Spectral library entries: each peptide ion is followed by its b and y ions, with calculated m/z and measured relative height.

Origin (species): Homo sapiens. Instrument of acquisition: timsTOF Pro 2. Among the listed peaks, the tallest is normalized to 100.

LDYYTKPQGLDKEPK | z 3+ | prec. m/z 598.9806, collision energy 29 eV
229.118:15 <b2>,
244.166:13 <y2>,
392.182:21 <b3>,
501.303:10 <y4>,
506.277:19 <y9²⁺>,
555.245:16 <b4>,
570.325:13 <y10²⁺>,
616.330:13 <y5>,
620.848:32 <y11²⁺>,
647.819:13 <b11²⁺>,
656.293:13 <b5>,
702.380:100 <y12²⁺>,
711.867:7 <b12²⁺>,
729.414:7 <y6>,
776.388:13 <b13²⁺>,
783.912:77 <y13²⁺>,
784.388:15 <b6>,
786.436:8 <y7>,
841.425:69 <y14²⁺>,
881.440:27 <b7>,
914.494:6 <y8>,
1011.547:33 <y9>,
1066.520:24 <b9>,
1179.604:10 <b10>,
1240.690:16 <y11>

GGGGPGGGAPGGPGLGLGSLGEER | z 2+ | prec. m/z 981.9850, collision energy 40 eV
490.226:67 <y4>,
568.247:100 <b9>,
603.310:58 <y5>,
690.342:31 <y6>,
722.322:64 <b11>,
747.363:48 <y7>,
779.343:60 <b12>,
917.469:69 <y9>,
1046.501:37 <b15>,
1087.574:81 <y11>,
1184.627:40 <y12>,
1395.723:45 <y15>,
1523.781:12 <y17>

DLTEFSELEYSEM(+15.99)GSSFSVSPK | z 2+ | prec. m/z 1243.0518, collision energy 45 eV
331.198:100 <y3>,
459.209:75 <b4>,
517.298:58 <y5>,
606.277:31 <b5>,
664.366:49 <y6>,
693.309:54 <b6>,
751.398:65 <y7>,
822.352:34 <b7>,
838.430:37 <y8>,
895.452:61 <y9>,
935.436:63 <b8>,
1042.487:35 <y10>,
1064.478:79 <b9>,
1171.530:22 <y11>,
1227.542:30 <b10>,
1258.562:29 <y12>,
1314.574:11 <b11>,
1421.625:25 <y13>,
1550.668:13 <y14>,
1663.752:28 <y15>

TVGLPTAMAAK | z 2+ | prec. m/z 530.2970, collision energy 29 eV
201.123:14 <b2>,
218.150:2 <y2>,
258.145:27 <b3>,
289.187:15 <y3>,
371.229:10 <b4>,
420.228:13 <y4>,
491.265:8 <y5>,
592.312:12 <y6>,
689.365:100 <y7>,
771.407:6 <b8>,
802.449:5 <y8>,
842.444:14 <b9>,
859.471:86 <y9>,
958.539:7 <y10>

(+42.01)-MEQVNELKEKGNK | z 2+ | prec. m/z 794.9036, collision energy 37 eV
318.177:100 <y3>,
431.159:62 <b3>,
530.228:58 <b4>,
575.315:94 <y5>,
703.410:79 <y6>,
816.494:50 <y7>,
886.398:74 <b7>,
945.536:46 <y8>,
1059.579:15 <y9>,
1158.648:74 <y10>,
1328.651:82 <b11>

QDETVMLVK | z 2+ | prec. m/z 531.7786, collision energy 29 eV
244.093:12 <b2>,
246.181:22 <y2>,
359.265:45 <y3>,
373.135:16 <b3>,
474.183:9 <b4>,
490.306:77 <y4>,
589.374:100 <y5>,
690.422:40 <y6>,
704.292:12 <b6>,
819.464:45 <y7>,
934.491:36 <y8>

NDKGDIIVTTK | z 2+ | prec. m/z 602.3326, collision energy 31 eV
248.160:45 <y2>,
349.208:100 <y3>,
358.172:33 <b3>,
415.194:42 <b4>,
448.277:45 <y4>,
530.221:20 <b5>,
561.361:50 <y5>,
643.305:48 <b6>,
674.445:28 <y6>,
756.389:72 <b7>,
789.472:28 <y7>,
846.493:73 <y8>,
855.457:32 <b8>,
956.505:38 <b9>,
974.588:17 <y9>

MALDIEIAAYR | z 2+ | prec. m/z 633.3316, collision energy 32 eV
203.085:27 <b2>,
316.169:27 <b3>,
338.182:33 <y2>,
409.219:30 <y3>,
431.196:37 <b4>,
480.257:52 <y4>,
544.280:35 <b5>,
593.341:45 <y5>,
673.323:5 <b6>,
722.383:100 <y6>,
786.407:19 <b7>,
835.467:23 <y7>,
950.494:75 <y8>,
1063.578:61 <y9>,
1134.615:11 <y10>

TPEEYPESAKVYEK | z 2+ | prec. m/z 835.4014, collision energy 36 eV
457.193:100 <b4>,
620.256:30 <b5>,
717.309:31 <b6>,
824.451:69 <y7>,
953.494:26 <y8>,
1004.421:55 <b9>,
1050.547:69 <y9>,
1213.610:18 <y10>,
1342.652:57 <y11>

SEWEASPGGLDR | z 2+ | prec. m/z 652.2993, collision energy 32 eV
217.082:26 <b2>,
403.161:14 <b3>,
460.251:28 <y4>,
517.273:8 <y5>,
532.204:29 <b4>,
603.241:19 <b5>,
614.326:65 <y6>,
690.273:28 <b6>,
701.358:61 <y7>,
772.395:100 <y8>,
787.326:27 <b7>,
901.369:8 <b9>,
901.437:16 <y9>,
1087.517:12 <y10>

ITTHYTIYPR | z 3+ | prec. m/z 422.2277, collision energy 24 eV
272.172:36 <y2>,
435.235:13 <y3>,
453.246:35 <b4>,
475.248:93 <y7²⁺>,
525.772:45 <y8²⁺>,
548.319:52 <y4>,
576.296:100 <y9²⁺>,
649.367:82 <y5>,
717.357:35 <b6>,
812.430:25 <y6>,
830.441:13 <b7>,
949.489:24 <y7>

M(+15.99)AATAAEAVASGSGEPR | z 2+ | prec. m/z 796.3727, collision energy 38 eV
401.214:46 <y3>,
458.236:72 <y4>,
545.268:77 <y5>,
662.281:36 <b7>,
689.321:44 <y7>,
760.358:70 <y8>,
832.387:50 <b9>,
903.424:29 <b10>,
1047.478:100 <b12>,
1134.510:26 <b13>,
1191.531:47 <b14>

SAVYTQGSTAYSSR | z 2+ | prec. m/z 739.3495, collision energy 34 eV
258.145:100 <b3>,
262.151:69 <y2>,
512.246:39 <y4>,
650.314:20 <b6>,
684.331:16 <y6>,
771.363:39 <y7>,
828.385:28 <y8>,
956.443:35 <y9>,
966.453:38 <b10>,
1057.491:8 <y10>,
1220.554:9 <y11>

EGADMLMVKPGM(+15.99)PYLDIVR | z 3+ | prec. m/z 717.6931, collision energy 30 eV
504.176:26 <b5>,
536.762:41 <b10²⁺>,
615.382:17 <y5>,
617.260:23 <b6>,
652.855:49 <y11²⁺>,
702.389:35 <y12²⁺>,
748.300:6 <b7>,
767.910:100 <y13²⁺>,
824.452:31 <y14²⁺>,
847.369:14 <b8>,
875.499:36 <y7>,
889.972:21 <y15²⁺>,
947.485:34 <y16²⁺>,
975.464:13 <b9>,
983.004:29 <y17²⁺>,
1022.534:38 <y8>,
1079.555:15 <y9>,
1176.608:6 <y10>,
1276.573:13 <b12>